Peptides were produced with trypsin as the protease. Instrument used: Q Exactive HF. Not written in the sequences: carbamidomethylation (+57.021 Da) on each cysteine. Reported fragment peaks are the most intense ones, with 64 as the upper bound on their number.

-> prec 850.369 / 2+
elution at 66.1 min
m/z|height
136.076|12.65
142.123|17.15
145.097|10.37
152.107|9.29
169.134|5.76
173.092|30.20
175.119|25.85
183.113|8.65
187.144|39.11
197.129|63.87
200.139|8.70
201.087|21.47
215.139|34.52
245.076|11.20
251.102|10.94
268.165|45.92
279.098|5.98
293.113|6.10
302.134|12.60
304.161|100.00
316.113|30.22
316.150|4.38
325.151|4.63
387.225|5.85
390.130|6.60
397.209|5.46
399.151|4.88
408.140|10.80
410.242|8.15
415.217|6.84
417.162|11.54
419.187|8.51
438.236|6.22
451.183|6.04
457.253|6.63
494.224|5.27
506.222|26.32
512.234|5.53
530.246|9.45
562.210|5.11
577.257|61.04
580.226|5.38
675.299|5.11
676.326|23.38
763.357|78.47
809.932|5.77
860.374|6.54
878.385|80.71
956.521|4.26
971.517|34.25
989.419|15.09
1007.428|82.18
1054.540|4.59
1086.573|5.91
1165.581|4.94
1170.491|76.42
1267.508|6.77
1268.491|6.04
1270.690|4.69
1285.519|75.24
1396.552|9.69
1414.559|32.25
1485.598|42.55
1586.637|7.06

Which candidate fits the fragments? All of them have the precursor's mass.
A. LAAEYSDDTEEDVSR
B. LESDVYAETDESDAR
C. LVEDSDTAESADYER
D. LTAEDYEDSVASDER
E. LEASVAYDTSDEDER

Candidate D: LTAEDYEDSVASDER.

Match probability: 0.99
Peak annotations: 304.161 is y2, 1007.428 is y9, 878.385 is y8, 763.357 is y7, 1170.491 is y10, 1285.519 is y11, 197.129 is b2-H2O, 577.257 is y5, 268.165 is b3-H2O, 1485.598 is y13, 187.144 is a2, 215.139 is b2, 1414.559 is y12, 316.113 is int(AED), 173.092 is int(TA), 506.222 is y4, 175.119 is y1, 676.326 is y6, 201.087 is int(AE), 989.419 is y9-H2O, 136.076 is imm Y, 302.134 is int(TAE), 417.162 is int(TAED), 245.076 is int(ED), 251.102 is int(DY-CO), 408.140 is int(EDY), 145.097 is int(TA-CO), 530.246 is b5, 419.187 is y3, 1586.637 is y14, 415.217 is b4, 1267.508 is y11-H2O, 390.130 is int(EDY-H2O), 860.374 is y8-H2O, 293.113 is int(YE), 1268.491 is y11-NH3, 279.098 is int(DY), 387.225 is a4, 512.234 is b5-H2O, 397.209 is b4-H2O, 675.299 is b6-H2O